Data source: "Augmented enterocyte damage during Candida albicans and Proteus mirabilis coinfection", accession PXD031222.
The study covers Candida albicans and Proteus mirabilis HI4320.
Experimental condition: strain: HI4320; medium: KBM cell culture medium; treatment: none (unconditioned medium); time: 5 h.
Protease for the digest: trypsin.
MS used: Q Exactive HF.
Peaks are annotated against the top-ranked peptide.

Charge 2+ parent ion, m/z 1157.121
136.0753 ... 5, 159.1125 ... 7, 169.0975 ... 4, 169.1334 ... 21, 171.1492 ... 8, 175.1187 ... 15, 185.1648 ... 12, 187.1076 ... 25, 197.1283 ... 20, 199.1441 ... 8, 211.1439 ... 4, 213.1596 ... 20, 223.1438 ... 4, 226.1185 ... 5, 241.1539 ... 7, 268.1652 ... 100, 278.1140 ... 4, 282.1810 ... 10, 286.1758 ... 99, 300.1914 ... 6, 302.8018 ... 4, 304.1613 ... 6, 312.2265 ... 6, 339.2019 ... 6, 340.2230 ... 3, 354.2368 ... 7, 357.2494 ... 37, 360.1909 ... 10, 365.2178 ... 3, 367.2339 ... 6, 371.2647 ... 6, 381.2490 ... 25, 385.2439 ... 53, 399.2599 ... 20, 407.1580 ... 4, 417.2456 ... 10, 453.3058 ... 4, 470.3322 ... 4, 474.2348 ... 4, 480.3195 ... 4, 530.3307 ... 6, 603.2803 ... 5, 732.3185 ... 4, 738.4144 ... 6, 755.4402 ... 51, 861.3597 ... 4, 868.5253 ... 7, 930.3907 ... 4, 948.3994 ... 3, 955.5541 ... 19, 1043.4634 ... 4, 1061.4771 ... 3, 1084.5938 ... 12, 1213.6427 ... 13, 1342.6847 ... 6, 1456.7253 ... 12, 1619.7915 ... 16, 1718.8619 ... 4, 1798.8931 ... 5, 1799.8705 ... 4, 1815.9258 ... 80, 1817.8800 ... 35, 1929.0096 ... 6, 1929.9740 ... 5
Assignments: imm(Y) at 136.0753 | a2 at 159.1125 | b2-18 at 169.0975 | internal PV-28 at 169.1334 | internal VV-28 at 171.1492 | y1 at 175.1187 | internal VI-28 at 185.1648 | b2 at 187.1076 | internal PV at 197.1283 | internal VV at 199.1441 | internal IP at 211.1439 | internal VI at 213.1596 | internal PQ at 226.1185 | b3-18 at 268.1652 | internal YN at 278.1140 | b3 at 286.1758 | y2 at 304.1613 | internal VVI at 312.2265 | internal LPQ at 339.2019 | a4 at 357.2494 | internal PVY at 360.1909 | b4-18 at 367.2339 | b4 at 385.2439 | internal SVVI at 399.2599 | internal YNE at 407.1580 | y3 at 417.2456 | internal PVYN at 474.2348 | b5-18 at 480.3195 | y4 at 530.3307 | internal PVYNE at 603.2803 | internal PVYNEE at 732.3185 | y6-17 at 738.4144 | y6 at 755.4402 | y7 at 868.5253 | y8 at 955.5541 | y9 at 1084.5938 | y10 at 1213.6427 | y11 at 1342.6847 | y12 at 1456.7253 | y13 at 1619.7915 | y14 at 1718.8619 | y15-17 at 1798.8931 | y15 at 1815.9258 | y16 at 1929.0096
Possible identities:
1. VSVVIPVYNEEESLPQLLER - 99%
Mods: none
Intensity explained: 84%
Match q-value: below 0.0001
Order not shown by the fragments: V1-S2, P15-Q16